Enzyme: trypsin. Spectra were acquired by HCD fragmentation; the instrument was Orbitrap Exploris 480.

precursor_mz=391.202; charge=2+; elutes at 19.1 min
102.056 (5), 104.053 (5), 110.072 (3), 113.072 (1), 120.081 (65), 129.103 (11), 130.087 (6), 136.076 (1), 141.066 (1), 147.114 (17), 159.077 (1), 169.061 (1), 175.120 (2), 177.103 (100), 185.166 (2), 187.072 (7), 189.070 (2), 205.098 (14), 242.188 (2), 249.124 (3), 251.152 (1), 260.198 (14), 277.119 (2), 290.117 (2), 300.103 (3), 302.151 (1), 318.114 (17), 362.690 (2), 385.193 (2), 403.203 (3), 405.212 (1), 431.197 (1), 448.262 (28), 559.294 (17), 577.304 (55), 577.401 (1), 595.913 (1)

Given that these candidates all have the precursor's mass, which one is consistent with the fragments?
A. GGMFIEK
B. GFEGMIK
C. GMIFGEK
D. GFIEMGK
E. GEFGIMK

Final answer: B, GFEGMIK. A count of matched b and y ions gives 2 for A, 6 for B, 4 for C, 4 for D and 4 for E.

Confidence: fairly confident, 95%
Labelled peaks: 102.056: imm. E | 104.053: imm. M | 120.081: imm. F | 129.103: y1-18 | 130.087: y1-17 | 147.114: y1 | 159.077: internal EG-28 | 169.061: internal EG-18 | 177.103: a2 | 187.072: internal EG | 189.070: internal GM | 205.098: b2 | 242.188: y2-18 | 249.124: internal FE-28 | 260.198: y2 | 277.119: internal FE | 300.103: internal EGM-18 | 318.114: internal EGM | 362.690: y6^2 | 431.197: internal EGMI | 448.262: y4 | 559.294: y5-18 | 577.304: y5